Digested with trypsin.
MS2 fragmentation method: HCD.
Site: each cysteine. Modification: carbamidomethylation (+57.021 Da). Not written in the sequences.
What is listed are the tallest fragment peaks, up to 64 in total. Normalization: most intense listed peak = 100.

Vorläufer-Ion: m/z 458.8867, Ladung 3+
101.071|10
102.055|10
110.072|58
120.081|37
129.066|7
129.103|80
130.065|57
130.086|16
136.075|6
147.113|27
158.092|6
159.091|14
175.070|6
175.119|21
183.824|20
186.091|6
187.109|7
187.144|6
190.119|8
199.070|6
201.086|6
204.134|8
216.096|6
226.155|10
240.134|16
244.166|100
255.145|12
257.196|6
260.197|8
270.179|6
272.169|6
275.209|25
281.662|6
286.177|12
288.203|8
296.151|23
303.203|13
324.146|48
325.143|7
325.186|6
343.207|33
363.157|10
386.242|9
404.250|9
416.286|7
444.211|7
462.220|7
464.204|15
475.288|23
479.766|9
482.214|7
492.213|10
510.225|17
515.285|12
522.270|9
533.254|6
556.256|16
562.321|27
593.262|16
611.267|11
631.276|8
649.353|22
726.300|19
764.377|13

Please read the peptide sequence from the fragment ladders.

Precursor (3+) at m/z 458.8867: neutral mass 1373.638 Da.

Take water plus a proton (19.018) as the start and read the y series from the C-terminus:
y1 147.113: +128.095 = K
y2 275.209: +128.096 = K
y3 404.250: +129.041 = E
y4 475.288: +71.038 = A
y5 562.321: +87.033 = S
y6 649.353: +87.032 = S
y7 764.377: +115.024 = D
The whole peptide (MH+) lies 610.27 above the last y ion, matching a gap of unknown composition

b ladder as read from the N-terminus, with a proton (1.007) as the base:
b2 324.146: +323.139 = possibly H + W
b3 510.225: +186.079 = W
b4 611.267: +101.042 = T
b5 726.300: +115.033 = D

Reading, N- to C-terminus: <gap 323.139>WTDSSAEKK (unresolved stretches are given as masses).

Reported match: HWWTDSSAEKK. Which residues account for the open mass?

323.139 = HW (calculated 323.138)
Peptide mass: 1373.636 Da (calculated).

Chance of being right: 99%
Ion assignments:
- 102.055: imm(E)
- 110.072: imm(H)
- 129.103: y1-H2O
- 130.086: y1-NH3
- 147.113: y1
- 159.091: imm(W)
- 257.196: y2-H2O
- 275.209: y2
- 281.662: y5 2+
- 296.151: a2
- 324.146: b2
- 386.242: y3-H2O
- 404.250: y3
- 475.288: y4
- 492.213: b3-H2O
- 510.225: b3
- 562.321: y5
- 593.262: b4-H2O
- 611.267: b4
- 649.353: y6
- 726.300: b5
- 764.377: y7